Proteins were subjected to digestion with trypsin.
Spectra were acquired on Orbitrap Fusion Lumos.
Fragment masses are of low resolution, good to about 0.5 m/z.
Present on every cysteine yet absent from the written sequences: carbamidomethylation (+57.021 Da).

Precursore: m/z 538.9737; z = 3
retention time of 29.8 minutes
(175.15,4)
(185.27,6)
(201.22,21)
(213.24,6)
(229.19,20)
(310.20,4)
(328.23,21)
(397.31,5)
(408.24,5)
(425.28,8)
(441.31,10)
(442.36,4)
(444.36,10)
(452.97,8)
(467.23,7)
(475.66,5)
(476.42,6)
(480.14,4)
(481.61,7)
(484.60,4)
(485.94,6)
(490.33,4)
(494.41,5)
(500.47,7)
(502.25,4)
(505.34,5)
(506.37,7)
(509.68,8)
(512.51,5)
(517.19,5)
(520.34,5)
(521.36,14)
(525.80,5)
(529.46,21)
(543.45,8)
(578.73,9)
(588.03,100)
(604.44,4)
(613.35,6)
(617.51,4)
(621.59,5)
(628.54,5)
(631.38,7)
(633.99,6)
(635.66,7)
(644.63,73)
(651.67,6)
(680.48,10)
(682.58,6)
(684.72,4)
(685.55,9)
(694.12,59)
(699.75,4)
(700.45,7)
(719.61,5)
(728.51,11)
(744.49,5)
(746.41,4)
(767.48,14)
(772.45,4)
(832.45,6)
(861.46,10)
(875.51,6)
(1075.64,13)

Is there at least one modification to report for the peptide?
No, none to report.

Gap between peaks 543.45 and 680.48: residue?
Taking the difference yields 137.03, in agreement with histidine (H), residue mass 137.06.

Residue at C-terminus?
R, arginine.

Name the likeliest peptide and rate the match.
DIVLVGGGHSHVGVLR
Probability: 0.99

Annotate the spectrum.
  175.15 y1
  201.22 a2
  229.19 b2
  310.20 b3-H2O
  328.23 b3
  441.31 b4
  444.36 y4
  452.97 y8(2+)
  529.46 y11-H2O(2+)
  543.45 y5
  588.03 y12(2+)
  644.63 y13(2+)
  680.48 y6
  694.12 y14(2+)
  767.48 y7
  1075.64 y11